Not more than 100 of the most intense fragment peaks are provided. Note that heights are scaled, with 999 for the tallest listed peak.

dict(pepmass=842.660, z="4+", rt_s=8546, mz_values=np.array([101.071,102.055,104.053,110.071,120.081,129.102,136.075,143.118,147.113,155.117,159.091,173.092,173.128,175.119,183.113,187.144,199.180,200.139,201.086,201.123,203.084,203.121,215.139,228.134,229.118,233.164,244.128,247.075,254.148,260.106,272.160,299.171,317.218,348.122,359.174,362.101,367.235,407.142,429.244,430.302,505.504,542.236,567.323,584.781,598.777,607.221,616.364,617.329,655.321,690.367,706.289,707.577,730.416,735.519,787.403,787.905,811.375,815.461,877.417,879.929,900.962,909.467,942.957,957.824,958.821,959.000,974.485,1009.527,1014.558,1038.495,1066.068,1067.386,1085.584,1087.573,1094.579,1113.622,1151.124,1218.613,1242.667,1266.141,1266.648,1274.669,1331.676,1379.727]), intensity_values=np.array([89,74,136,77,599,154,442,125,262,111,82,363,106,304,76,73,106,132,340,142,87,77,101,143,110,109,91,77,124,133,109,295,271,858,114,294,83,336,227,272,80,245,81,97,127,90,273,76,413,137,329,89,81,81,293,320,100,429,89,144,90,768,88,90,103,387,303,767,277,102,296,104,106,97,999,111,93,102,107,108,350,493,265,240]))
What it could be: {"AEM(ox)MQVMDDIGLTVMLGHHEVAQAQGEIGIK": "95%"}
Modifications: oxidation on M3
Chemical formula: C142H235N39O47S4
Theoretical neutral mass: 3366.6080 Da
Share of listed intensity explained: 67%
Backbone bonds with an ion: 21 of 30
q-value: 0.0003
Order not shown by the fragments: A1-E2, M4-Q5, M15-L16, G17-H18, A22-Q23, A24-Q25, G26-E27, G29-I30
Peak assignments: y1 at 147.11; y3 at 317.22; y4 at 430.30; y6 at 616.36; y8 at 815.46; y10 at 1014.56; y11 at 1113.62; y12 at 1242.67; y13 at 1379.73; y13²⁺ at 690.37; y15²⁺ at 787.40; y17²⁺ at 909.47; y18²⁺ at 959.00; y19²⁺ at 1009.53; y20²⁺ at 1066.07; y21²⁺ at 1094.58; y22²⁺ at 1151.12; y24²⁺ at 1266.14; y25²⁺ at 1331.68; b2 at 201.09; b3 at 348.12; b5 at 607.22; b6 at 706.29; b9 at 1067.39; y1-H2O at 129.10; y17-NH3²⁺ at 900.96; y21-H2O²⁺ at 1085.58; a2 at 173.09; internal TV-CO at 173.13; internal TV-H2O at 183.11; internal LT-CO at 187.14; internal QV-CO at 200.14; internal TV at 201.12; internal LT at 215.14; internal QV at 228.13; internal DI at 229.12; internal MD at 247.08; internal GLT-H2O at 254.15; internal MQ at 260.11; internal GLT at 272.16; internal VAQ at 299.17; internal MQV at 359.17; internal MDD at 362.10; internal M(ox)MQ at 407.14; imm(Q) at 101.07; imm(E) at 102.06; imm(M) at 104.05; imm(H) at 110.07; y15²⁺ iso1 at 787.91

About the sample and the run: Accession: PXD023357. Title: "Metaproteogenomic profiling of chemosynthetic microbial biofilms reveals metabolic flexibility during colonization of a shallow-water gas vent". Recorded for this sample: organism: microbial mat metagenome (Epsilon- and Gammaproteobacteria); material: filamentous microbial biofilm; setting: shallow-water marine gas vent, about 3 m depth; extract: total protein, Laemmli buffer and urea, in-gel trypsin digest; method: label-free nanoLC-MS/MS, C18, Q Exactive HF, data-dependent acquisition. The protein sample was treated with trypsin for digestion.